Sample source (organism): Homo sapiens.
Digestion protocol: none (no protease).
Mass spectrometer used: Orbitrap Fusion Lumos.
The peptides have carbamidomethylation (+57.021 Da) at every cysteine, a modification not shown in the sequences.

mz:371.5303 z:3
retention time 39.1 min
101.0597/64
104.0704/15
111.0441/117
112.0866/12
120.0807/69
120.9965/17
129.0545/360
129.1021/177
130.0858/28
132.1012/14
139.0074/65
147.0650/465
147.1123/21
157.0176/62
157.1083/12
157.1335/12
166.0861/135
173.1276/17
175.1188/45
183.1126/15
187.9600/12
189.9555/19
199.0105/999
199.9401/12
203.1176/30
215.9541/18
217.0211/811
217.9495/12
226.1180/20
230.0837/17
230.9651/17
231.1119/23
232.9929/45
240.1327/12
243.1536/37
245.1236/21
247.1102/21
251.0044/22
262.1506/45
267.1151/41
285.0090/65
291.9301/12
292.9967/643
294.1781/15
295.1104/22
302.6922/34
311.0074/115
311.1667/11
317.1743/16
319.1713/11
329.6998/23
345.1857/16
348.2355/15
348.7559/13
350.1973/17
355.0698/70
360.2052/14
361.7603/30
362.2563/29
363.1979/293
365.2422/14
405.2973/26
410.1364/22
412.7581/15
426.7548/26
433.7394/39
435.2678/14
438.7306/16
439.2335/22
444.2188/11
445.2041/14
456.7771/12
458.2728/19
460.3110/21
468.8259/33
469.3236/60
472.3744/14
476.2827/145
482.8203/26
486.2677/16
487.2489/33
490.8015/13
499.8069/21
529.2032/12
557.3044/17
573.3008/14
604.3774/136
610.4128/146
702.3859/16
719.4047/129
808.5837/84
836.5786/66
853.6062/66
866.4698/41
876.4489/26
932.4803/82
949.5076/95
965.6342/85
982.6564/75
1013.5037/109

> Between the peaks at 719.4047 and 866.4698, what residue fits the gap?
Here the gap is 147.0651, a match for phenylalanine (F) with its residue mass of 147.0684.

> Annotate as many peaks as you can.
| m/z | ion |
|---|---|
| 363.1979 | y3 |
| 476.2827 | y4 |
| 604.3774 | y5 |
| 719.4047 | y6 |
| 1013.5037 | y8 |
| 949.5076 | y8-CH4SO |
| 120.0807 | immonium F |
| 262.1506 | y2 |
| 175.1188 | y1 |
| 866.4698 | y7 |
| 433.7394 | y7^2 |
| 302.6922 | y5^2 |
| 245.1236 | y2-NH3 |
| 247.1102 | b2 |
| 458.2728 | y4-H2O |
| 350.1973 | precursor-CH4SO^3 |
| 345.1857 | y3-H2O |
| 183.1126 | b2-CH4SO |
| 294.1781 | y5-NH3^2 |
| 360.2052 | y6^2 |
| 445.2041 | b4-CH4SO |
| 573.3008 | b5-CH4SO |
| 157.1083 | y1-H2O |
| 112.0866 | immonium R-NH3 |

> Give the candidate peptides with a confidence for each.
VM[+15.9949]FDKITSR - near certain

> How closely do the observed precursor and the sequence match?
The m/z calculates to 371.5305, so the error is -0.5 ppm.

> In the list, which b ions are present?
b2.